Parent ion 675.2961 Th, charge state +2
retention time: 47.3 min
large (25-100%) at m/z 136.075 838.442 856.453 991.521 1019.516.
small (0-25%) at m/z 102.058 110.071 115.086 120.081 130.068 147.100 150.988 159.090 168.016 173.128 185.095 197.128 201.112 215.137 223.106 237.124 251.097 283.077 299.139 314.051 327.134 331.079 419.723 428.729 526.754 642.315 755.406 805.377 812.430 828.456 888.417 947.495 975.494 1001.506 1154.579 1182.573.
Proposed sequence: LRENELTYYC[+45.9877] (confidence 99%)
PTMs: methylthio (MMTS) blocking on C10 | Mass error: -1.1 ppm | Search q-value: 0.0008 | Species: Homo sapiens | Measured neutral mass: 1348.578 Da | Termini: one end was not made by the enzyme | Residues the ladder does not order: L1-E5
Peak annotations: 168.016 is y1 | 331.079 is y2 | 642.315 is b5 | 755.406 is b6 | 856.453 is b7 | 428.729 is b7²⁺ | 1019.516 is b8 | 1182.573 is b9 | 838.442 is b7-H2O | 419.723 is b7-H2O²⁺ | 1001.506 is b8-H2O | 828.456 is a7 | 991.521 is a8 | 1154.579 is a9 | 299.139 is int. YY-CO | 327.134 is int. YY | 136.075 is immonium Y

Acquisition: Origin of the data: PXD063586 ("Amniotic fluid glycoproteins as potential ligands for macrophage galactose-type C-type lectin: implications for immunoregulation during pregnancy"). This sample is of Homo sapiens origin. Digestion enzyme: trypsin. The instrument used was Orbitrap Exploris 480.